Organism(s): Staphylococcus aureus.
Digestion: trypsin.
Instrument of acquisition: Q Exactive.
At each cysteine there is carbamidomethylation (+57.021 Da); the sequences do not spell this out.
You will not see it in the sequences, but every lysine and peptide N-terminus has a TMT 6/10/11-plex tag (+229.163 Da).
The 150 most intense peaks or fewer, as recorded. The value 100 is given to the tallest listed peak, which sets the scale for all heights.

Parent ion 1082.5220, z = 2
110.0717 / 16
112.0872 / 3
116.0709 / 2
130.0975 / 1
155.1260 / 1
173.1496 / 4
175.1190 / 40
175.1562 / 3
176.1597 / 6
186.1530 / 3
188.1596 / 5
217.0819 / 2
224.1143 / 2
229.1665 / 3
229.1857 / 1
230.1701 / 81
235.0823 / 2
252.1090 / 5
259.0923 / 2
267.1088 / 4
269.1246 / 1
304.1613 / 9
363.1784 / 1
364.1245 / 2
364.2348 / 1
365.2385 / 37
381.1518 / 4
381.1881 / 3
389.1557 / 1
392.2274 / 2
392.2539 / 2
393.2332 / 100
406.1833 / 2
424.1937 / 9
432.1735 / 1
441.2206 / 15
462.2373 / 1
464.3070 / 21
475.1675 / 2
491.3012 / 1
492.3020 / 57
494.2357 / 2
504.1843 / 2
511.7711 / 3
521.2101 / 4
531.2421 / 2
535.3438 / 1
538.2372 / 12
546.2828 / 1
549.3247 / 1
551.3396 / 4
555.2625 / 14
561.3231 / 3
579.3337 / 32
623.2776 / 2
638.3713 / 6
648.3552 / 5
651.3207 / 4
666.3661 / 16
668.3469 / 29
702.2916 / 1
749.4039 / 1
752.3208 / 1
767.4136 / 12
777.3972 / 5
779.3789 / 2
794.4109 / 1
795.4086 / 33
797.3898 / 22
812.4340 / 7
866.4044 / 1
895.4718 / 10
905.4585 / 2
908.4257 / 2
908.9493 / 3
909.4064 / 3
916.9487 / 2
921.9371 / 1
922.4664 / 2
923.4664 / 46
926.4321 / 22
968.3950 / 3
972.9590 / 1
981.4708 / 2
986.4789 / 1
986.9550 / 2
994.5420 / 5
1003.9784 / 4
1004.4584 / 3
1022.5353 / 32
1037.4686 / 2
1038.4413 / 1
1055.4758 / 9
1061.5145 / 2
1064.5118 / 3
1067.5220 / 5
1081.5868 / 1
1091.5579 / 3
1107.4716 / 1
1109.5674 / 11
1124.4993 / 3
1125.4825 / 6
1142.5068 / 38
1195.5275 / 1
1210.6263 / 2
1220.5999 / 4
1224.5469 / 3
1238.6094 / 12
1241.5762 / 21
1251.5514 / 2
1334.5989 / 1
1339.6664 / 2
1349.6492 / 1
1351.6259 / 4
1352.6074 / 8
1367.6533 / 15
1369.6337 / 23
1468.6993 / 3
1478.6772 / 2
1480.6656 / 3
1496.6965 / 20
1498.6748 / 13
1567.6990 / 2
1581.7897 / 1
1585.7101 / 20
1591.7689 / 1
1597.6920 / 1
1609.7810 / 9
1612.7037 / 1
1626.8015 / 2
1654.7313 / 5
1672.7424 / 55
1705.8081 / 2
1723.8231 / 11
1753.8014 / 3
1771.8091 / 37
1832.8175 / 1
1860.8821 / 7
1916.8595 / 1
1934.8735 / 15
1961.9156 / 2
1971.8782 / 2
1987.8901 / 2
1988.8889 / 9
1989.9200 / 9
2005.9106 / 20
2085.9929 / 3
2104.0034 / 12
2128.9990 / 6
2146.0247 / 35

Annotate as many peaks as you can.
y1 +R at 175.1190; y2 +E at 304.1613; y3 +H at 441.2206; y4 +N at 555.2625; y5 +I at 668.3469; y6 +E at 797.3898; y7 +E at 926.4321; y8 +E at 1055.4758; y9 +S at 1142.5068; y10 +V at 1241.5762; y11 +Q at 1369.6337; y12 +E at 1498.6748; y13 +S at 1585.7101; y14 +S at 1672.7424; y15 +V at 1771.8091; b1 +Y at 393.2332; b2 +V at 492.3020; b3 +S at 579.3337; b4 +S at 666.3661; b5 +E at 795.4086; b6 +Q at 923.4664; b7 +V at 1022.5353; b8 +S at 1109.5674; b9 +E at 1238.6094; b10 +E at 1367.6533; b11 +E at 1496.6965; b12 +I at 1609.7810; b13 +N at 1723.8231; b14 +H at 1860.8821; b15 +E at 1989.9200; y3-17 at 424.1937; y4-17 at 538.2372; y5-17 at 651.3207; y6-18 at 779.3789; y7-18 at 908.4257; y7-17 at 909.4064; y8-18 at 1037.4686; y8-17 at 1038.4413; y9-18 at 1124.4993; y9-17 at 1125.4825; y10-17 at 1224.5469; y11-18 at 1351.6259; y11-17 at 1352.6074; y12-18 at 1480.6656; y13-18 at 1567.6990; y14-18 at 1654.7313; y15-18 at 1753.8014; b3-18 at 561.3231; b4-18 at 648.3552; b5-18 at 777.3972; b6-18 at 905.4585; b8-18 at 1091.5579; b9-18 at 1220.5999; b10-18 at 1349.6492; b11-18 at 1478.6772; b12-18 at 1591.7689; b13-18 at 1705.8081; b14-18^2 at 921.9371; b15-17^2 at 986.9550; a1 at 365.2385; a2 at 464.3070; a3 at 551.3396; a4 at 638.3713; a5 at 767.4136; a6 at 895.4718; a7 at 994.5420; a10 at 1339.6664; a11 at 1468.6993; a12 at 1581.7897; SE internal at 217.0819; NH-28 internal at 224.1143; NH internal at 252.1090; EE internal at 259.0923; HE internal at 267.1088; NHE internal at 381.1518; SSEQ internal at 432.1735; SEEE internal at 475.1675; EINH internal at 494.2357; imm(H) at 110.0717; imm(R-17) at 112.0872; tag ion at 230.1701

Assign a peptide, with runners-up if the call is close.
YVSSEQVSEEEINHER
Probability: 99%
Other possibilities: none close

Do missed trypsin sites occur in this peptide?
No.

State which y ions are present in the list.
y1, y2, y3, y4, y5, y6, y7, y8, y9, y10, y11, y12, y13, y14 and y15.

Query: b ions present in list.
b1, b2, b3, b4, b5, b6, b7, b8, b9, b10, b11, b12, b13, b14 and b15.